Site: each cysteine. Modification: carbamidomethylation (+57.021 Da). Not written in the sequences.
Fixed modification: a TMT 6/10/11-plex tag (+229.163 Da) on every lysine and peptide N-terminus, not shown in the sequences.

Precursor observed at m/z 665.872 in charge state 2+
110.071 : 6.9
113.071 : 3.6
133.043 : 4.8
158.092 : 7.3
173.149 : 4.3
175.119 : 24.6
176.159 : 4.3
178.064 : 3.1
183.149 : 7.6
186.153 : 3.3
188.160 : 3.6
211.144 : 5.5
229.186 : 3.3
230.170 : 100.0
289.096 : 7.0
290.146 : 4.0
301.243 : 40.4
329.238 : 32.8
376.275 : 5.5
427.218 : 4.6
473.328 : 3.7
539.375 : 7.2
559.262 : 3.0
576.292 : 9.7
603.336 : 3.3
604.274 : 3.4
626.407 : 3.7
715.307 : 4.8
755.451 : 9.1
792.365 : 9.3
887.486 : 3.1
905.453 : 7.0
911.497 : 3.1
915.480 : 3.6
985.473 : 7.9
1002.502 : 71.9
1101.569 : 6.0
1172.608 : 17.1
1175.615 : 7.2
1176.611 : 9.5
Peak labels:
- 175.119: y1 +R
- 576.292: y4 +CQL
- 792.365: y6 +SE
- 905.453: y7 +L
- 1002.502: y8 +P
- 329.238: b1 +V
- 539.375: b3 +PL
- 626.407: b4 +S
- 755.451: b5 +E
- 915.480: b6 +C
- 158.092: y1-17
- 559.262: y4-17
- 985.473: y8-17
- 301.243: a1
- 887.486: a6
- 183.149: int(PL-28)
- 211.144: int(PL)
- 289.096: int(CQ)
- 427.218: int(PLSE)
- 715.307: int(PLSECQ)
- 133.043: immonium C(cam)
- 230.170: intact tag
Possible peptides:
#1 VPLSECQLR, probability 99%
Modified residues: only the fixed ones; Calculated monoisotopic mass: 1329.7278 Da; Share of listed intensity explained: 80%; Cleavages seen: 7 of 8; Organism: Drosophila melanogaster

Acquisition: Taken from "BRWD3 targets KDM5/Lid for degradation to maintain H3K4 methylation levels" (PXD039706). Sample organism: Drosophila melanogaster. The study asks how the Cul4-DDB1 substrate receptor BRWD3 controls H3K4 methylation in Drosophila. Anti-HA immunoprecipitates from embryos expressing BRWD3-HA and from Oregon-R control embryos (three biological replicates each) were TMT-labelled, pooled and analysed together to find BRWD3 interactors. Sample conditions: material: embryos; time: 18-24 h after egg laying; extract: anti-HA immunoprecipitation; mixed conditions: BRWD3-HA IP and Oregon-R control IP, 3 replicates each. The proteins underwent trypsin digestion. Which instrument and fragmentation? Orbitrap Fusion and HCD.